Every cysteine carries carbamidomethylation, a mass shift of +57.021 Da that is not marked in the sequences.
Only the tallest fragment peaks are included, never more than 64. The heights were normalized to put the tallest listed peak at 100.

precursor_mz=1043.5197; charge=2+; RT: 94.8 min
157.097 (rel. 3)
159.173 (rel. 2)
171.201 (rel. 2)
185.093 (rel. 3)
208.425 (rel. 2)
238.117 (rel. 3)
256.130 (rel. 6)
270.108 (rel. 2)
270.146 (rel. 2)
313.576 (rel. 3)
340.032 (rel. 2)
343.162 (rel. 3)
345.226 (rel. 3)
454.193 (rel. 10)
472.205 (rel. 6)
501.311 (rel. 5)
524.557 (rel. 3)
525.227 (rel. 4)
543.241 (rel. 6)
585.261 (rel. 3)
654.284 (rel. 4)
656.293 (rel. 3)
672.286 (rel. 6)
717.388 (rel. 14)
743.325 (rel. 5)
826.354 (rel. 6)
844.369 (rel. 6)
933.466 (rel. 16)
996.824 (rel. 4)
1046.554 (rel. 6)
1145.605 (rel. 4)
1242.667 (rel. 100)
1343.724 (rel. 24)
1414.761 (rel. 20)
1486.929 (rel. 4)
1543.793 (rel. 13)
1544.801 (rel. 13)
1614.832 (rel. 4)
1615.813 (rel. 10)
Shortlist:
#1 SPASEAEATPVITDSEGVAVR - 99%
PTMs: none; Theoretical neutral mass: 2085.0226 Da; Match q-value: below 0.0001; Organism: Bdellovibrio bacteriovorus; Stretches of unproven order: S1-P2, T13-D14, S15-E16, G17-V18, A19-R21
Peak labels:
a2	157.097
b2	185.093
b3-H2O	238.117
b3	256.130
int(ATP)	270.146
b4	343.162
y3	345.226
b5-H2O	454.193
b5	472.205
y5	501.311
b6-H2O	525.227
b6	543.241
b7-H2O	654.284
b7	672.286
y7	717.388
b8	743.325
b9-H2O	826.354
b9	844.369
y9	933.466
y10	1046.554
y11	1145.605
y12	1242.667
y13	1343.724
y14	1414.761
y15	1543.793
y15 13C	1544.801
y16	1614.832

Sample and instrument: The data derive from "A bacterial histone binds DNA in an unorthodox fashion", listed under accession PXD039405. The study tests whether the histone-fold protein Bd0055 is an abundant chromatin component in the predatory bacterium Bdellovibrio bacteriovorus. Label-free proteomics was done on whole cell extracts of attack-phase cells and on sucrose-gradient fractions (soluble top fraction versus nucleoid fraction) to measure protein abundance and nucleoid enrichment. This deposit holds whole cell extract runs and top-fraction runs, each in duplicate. Sample conditions: organism: Bdellovibrio bacteriovorus; material: cells; extract: whole cell extract; method: Q Exactive, HCD, 120 min gradient. Proteins were proteolysed with trypsin. These are HCD spectra.